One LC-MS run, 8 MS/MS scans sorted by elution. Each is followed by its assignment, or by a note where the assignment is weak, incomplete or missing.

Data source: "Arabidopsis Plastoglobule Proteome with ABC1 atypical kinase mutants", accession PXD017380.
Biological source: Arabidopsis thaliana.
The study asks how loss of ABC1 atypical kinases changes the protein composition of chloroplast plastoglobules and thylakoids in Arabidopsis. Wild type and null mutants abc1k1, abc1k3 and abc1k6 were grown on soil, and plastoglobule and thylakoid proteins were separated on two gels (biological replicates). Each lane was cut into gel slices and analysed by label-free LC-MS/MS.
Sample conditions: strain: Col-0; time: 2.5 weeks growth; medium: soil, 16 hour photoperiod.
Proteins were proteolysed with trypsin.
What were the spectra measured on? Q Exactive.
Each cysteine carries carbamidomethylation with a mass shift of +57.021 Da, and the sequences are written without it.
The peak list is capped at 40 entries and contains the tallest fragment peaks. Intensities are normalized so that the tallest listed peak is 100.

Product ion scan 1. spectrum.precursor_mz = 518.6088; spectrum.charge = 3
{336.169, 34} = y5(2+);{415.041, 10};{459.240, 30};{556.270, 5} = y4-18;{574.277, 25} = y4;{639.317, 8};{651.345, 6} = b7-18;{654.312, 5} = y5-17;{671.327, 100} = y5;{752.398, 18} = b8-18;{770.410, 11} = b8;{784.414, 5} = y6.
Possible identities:
  IPQTASATLPDFHR - 0.90
Mods: none
Mass error: +3.1 ppm
Share of listed intensity explained: 81%
Neutral mass: 1552.805 Da
Residues the ladder does not order: I1-T8, D11-R14

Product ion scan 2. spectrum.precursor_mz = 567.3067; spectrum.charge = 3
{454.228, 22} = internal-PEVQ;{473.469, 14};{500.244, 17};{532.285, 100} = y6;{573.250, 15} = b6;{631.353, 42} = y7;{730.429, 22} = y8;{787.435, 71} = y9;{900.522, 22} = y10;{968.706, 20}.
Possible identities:
  TASSPEVQIGVVGAGTAR - 0.90
Mods: none
Mass error: +4.8 ppm
Share of listed intensity explained: 85%
Neutral mass: 1698.898 Da
Residues the ladder does not order: T1-E6, V7-Q8, G13-R18

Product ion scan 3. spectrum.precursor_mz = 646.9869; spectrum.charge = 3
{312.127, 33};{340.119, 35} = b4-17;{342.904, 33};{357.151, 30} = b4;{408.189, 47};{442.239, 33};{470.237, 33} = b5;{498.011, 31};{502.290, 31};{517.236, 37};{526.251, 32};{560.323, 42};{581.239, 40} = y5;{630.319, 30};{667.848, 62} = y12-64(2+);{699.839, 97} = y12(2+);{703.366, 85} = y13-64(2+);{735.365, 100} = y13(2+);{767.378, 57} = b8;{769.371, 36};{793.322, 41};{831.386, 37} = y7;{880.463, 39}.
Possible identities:
  AGNNIAPEEVLHIGDSM[Oxidation]R - 0.90
Mods: oxidation on M17
Mass error: +6.4 ppm
Share of listed intensity explained: 55%
Neutral mass: 1937.939 Da
Residues the ladder does not order: A1-N4, P7-E8, E9-L11, H12-I13, G14-R18

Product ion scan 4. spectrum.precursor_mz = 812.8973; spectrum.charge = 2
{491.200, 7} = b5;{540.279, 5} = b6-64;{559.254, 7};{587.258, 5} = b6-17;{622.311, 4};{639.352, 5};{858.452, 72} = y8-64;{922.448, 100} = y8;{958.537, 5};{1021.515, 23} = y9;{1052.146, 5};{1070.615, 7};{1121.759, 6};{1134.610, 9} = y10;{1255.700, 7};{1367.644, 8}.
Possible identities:
  M[Oxidation]GTNALVPGFEM[Oxidation]GIR - 0.60
  other - 0.40
Neutral mass: 1623.780 Da

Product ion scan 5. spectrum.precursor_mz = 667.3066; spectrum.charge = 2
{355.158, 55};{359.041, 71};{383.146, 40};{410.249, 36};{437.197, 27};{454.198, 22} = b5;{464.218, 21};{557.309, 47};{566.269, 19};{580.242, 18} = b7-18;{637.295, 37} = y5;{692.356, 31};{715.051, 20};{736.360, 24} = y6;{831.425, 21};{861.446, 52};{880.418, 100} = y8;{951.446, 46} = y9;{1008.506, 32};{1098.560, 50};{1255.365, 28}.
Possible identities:
  [Gln->pyro-Glu]-QGDVAGSVAEFDR - 0.90
Mods: cyclisation to pyroglutamate on the N-terminus
Mass error: +3.0 ppm
Share of listed intensity explained: 31%
Neutral mass: 1332.599 Da
Residues the ladder does not order: Q1-V4, G6-S7, A9-R13

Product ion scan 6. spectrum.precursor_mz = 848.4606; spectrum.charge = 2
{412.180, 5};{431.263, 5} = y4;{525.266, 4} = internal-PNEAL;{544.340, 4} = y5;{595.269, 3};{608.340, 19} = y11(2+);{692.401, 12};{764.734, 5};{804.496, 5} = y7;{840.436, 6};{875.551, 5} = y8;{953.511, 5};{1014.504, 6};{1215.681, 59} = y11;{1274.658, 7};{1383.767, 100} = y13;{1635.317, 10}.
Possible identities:
  NPTPAPNEALFLLNGK - 0.90
Mods: none
Mass error: +4.4 ppm
Share of listed intensity explained: 77%
Neutral mass: 1694.907 Da
Residues the ladder does not order: N1-T3, P4-A5, P6-E8, L10-F11, L13-K16

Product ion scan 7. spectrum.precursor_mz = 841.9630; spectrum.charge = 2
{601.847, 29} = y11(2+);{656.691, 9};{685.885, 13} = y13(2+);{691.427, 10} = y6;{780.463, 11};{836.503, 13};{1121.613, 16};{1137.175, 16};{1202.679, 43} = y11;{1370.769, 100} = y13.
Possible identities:
  NPTPAPTEALFLLNGK - 0.60
  other - 0.40
Neutral mass: 1681.911 Da

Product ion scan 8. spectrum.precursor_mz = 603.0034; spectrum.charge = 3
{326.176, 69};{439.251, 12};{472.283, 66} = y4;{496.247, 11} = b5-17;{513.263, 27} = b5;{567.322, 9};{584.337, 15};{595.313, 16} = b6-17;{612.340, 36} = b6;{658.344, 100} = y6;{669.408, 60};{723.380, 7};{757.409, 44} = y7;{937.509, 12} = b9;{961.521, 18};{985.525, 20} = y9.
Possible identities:
  VNGIEVPLDLVGEPLDK - 0.90
Mods: none
Mass error: +6.0 ppm
Share of listed intensity explained: 64%
Neutral mass: 1805.988 Da
Residues the ladder does not order: V1-E5, P7-L8, G12-E13, P14-K17